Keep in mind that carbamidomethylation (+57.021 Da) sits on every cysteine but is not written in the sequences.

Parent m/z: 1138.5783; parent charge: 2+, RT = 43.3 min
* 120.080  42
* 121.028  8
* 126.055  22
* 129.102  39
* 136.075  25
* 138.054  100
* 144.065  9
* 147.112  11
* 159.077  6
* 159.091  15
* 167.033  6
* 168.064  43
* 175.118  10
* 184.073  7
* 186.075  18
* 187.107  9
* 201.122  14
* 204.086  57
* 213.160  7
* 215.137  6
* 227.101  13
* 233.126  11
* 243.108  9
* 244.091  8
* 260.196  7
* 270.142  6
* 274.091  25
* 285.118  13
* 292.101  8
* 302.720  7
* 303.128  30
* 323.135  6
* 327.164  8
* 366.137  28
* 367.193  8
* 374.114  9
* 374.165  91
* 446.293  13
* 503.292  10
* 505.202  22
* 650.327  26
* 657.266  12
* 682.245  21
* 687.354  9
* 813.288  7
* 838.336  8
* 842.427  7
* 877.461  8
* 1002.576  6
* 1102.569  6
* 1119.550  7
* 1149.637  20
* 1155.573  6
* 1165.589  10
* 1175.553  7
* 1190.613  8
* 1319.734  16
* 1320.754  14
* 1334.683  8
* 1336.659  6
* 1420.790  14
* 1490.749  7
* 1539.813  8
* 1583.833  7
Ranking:
1. (carb)-STAAMSTYTGIFTDQVLSVLK, probability 0.85
Mods: carbamylation on the N-terminus
Formula: C100H162N24O34S
Explained intensity: 36%
Bonds covered: 11 of 20
Organism: Homo sapiens
Order not shown by the fragments: S1-A3, S6-T7, G10-I11, T13-L17, S18-V19
Interpreted peaks: 120.080 [imm F], 129.102 [y1-H2O+], 136.075 [imm Y], 147.112 [y1+], 260.196 [y2+], 285.118 [b3-H2O+], 303.128 [b3+], 374.165 [b4+], 446.293 [y4+], 505.202 [b5+], 838.336 [b8-H2O+], 877.461 [y16-H2O++], 1002.576 [y9+], 1149.637 [y10+], 1319.734 [y12+], 1420.790 [y13+], 1583.833 [y14+]

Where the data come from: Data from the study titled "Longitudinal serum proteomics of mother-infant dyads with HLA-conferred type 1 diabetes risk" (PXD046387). Organism: Homo sapiens. Recorded for this sample: material: cord blood serum; clinical group: HLA-conferred type 1 diabetes risk; time: birth. Digest: trypsin. For these measurements the instrument was Q Exactive HF and fragmentation was done by HCD.